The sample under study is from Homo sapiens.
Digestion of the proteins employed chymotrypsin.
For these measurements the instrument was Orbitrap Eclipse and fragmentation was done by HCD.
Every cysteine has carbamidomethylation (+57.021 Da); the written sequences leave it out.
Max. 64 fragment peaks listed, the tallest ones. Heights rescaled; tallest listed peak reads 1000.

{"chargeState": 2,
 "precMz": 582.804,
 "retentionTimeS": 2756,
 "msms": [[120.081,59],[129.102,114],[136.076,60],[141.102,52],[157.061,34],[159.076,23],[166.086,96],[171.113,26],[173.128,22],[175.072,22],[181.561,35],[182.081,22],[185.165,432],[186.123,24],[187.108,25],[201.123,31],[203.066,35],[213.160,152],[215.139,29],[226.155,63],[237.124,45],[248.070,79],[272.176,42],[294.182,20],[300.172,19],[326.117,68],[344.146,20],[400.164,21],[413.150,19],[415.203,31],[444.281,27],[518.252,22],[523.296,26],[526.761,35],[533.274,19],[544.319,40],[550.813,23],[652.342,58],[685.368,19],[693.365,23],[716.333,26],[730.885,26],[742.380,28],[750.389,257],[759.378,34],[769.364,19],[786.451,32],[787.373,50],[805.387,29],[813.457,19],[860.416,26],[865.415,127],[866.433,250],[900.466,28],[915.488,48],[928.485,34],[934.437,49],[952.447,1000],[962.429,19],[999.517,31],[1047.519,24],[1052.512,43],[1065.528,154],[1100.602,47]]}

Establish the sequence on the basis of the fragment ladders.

The 2+ precursor at m/z 582.804 corresponds to a neutral mass of 1163.593 Da.

y ions, from the C-terminus, starting at water plus a proton (19.018):
y1 166.086: +147.068 = F
y2 237.124: +71.038 = A
y? 693.365: +456.241 = a gap of unknown composition
y? 750.389: +57.024 = G
y? 865.415: +115.026 = D
y? 952.447: +87.032 = S
y? 1065.528: +113.081 = L/I
From the last y ion to the whole peptide (MH+): 99.07 = V

Here is the b series, read from the N-terminus and starting from a proton (1.007):
b2 213.160: +212.153 = possibly L/I + V
b? 742.380: +529.220 = a gap of unknown composition
b? 928.485: +186.105 = possibly S + V
b? 999.517: +71.032 = A
From the end of the b ladder to the whole peptide (MH+, less water): 147.07 = F

Between the cleavages of b 742.380 and y 693.365, by the precursor mass: 270.14 = possibly N + R

Partial sequence: VLSDG<270.14><186.105>AF. Each L may be isoleucine.

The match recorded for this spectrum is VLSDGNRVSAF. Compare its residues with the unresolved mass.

270.14 = NR (calculated 270.144)
186.105 = VS (calculated 186.100)
The whole peptide comes to 1163.593 Da, against 1163.593 measured.

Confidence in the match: 99%
Marked peaks:
120.081	Imm-F
159.076	int(SA)
166.086	y1
173.128	int(LS-CO)
175.072	int(SD-CO)
185.165	a2
187.108	int(VS)
201.123	int(LS)
203.066	int(SD)
213.160	b2
237.124	y2
533.274	y10++
693.365	y6
742.380	b7
750.389	y7
865.415	y8
928.485	b9
934.437	y9-H2O
952.447	y9
999.517	b10
1047.519	y10-H2O
1065.528	y10